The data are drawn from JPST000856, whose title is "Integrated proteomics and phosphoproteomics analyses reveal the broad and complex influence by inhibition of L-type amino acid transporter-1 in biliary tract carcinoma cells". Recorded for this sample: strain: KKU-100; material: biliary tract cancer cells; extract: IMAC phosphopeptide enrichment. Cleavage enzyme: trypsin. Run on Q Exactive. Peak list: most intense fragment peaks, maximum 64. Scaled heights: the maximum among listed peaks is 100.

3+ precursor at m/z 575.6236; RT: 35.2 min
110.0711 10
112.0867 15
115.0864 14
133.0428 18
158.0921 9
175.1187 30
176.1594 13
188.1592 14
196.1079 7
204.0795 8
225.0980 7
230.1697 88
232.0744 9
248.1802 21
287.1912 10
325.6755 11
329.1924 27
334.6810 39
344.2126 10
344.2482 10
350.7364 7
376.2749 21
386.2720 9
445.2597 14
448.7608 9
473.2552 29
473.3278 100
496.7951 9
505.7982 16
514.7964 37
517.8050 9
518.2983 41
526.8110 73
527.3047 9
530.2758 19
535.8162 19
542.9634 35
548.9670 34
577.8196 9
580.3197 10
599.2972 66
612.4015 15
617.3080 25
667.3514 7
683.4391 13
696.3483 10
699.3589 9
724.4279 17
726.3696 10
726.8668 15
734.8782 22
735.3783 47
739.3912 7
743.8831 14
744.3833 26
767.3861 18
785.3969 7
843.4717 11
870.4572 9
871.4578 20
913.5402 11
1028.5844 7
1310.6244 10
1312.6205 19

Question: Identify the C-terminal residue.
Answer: Lysine, symbol K.

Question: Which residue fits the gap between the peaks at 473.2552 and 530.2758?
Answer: A difference of 57.0206 is observed; it matches glycine (G), residue mass 57.0215.

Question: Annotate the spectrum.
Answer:
y1 +K(tmt): 376.2749
y2 +P: 473.3278
y4^2 +AR: 350.7364
y7 +PAC(cam): 1028.5844
y7^2: 514.7964
b1 +(tmt)-G: 287.1912
b2 +G: 344.2126
b3 +E: 473.2552
b4 +G: 530.2758
y3-NH3: 612.4015
y4-NH3: 683.4391
y5-NH3: 843.4717
y9-H3PO4^2: 577.8196
b5-H3PO4: 599.2972
b6-H3PO4: 696.3483
b7-H3PO4: 767.3861
a3: 445.2597
p-H3PO4^3: 542.9634
R-NH3 immonium: 112.0867
C(cam) immonium: 133.0428
whole tag: 230.1697

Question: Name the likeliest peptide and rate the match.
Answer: (tmt)-GGEGS(ph)PAC(cam)ARPK(tmt), probability 0.99

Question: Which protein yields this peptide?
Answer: Isoform 2 of Guanine nucleotide-binding protein G(olf) subunit alpha (GNAL, P38405-2), residues 56 to 67.

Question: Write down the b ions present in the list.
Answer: b1, b2, b3 and b4.

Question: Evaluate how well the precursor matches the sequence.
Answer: The m/z should be 575.6234 in theory, so the error is +0.4 ppm.